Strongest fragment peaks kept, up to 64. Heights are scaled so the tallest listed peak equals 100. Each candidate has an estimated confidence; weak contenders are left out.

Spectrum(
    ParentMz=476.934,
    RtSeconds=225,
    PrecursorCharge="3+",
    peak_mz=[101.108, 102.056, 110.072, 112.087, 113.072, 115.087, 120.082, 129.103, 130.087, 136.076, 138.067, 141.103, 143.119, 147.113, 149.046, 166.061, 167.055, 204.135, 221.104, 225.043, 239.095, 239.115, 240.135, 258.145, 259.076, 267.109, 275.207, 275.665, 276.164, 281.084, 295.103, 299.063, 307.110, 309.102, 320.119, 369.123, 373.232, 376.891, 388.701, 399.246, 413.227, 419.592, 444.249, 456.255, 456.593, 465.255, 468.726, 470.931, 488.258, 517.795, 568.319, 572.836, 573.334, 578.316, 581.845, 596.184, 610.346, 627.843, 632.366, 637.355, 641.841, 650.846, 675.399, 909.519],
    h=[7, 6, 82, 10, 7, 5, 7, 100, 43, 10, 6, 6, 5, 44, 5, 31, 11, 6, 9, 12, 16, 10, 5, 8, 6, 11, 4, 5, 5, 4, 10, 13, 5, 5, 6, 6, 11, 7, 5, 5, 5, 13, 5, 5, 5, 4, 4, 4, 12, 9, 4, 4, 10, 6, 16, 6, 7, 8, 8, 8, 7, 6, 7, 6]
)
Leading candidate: [Formyl]-HTPRHAARVVEK [0.35]
Precursor neutral mass: 1427.780 Da
Matched peaks:
ion	m/z
y(1)-H2O	129.103
immonium H	110.072
y(1)	147.113
y(1)-NH3	130.087
b(1)	166.061
y(10)^2	581.845
b(2)	267.109
a(2)	239.115
immonium R-NH3	112.087
y(10)-NH3^2	573.334
y(11)^2	632.366
y(2)-H2O	258.145
b(11)^2	641.841
immonium K	101.108
y(8)	909.519
immonium E	102.056
a(1)	138.067
b(10)-H2O^2	568.319
y(10)-H2O^2	572.836
parent-H2O^3	470.931

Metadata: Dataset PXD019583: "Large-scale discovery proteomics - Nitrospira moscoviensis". The sample was prepared from Nitrospira moscoviensis. Sample conditions: strain: M-1; genome: NZ_CP011801.1; material: cells; medium: NOB mineral salts medium with nitrite; setting: membrane bioreactor, steady state; extract: membrane protein fraction (DDM solubilised). The digesting enzyme was trypsin. The spectra were recorded on Q Exactive.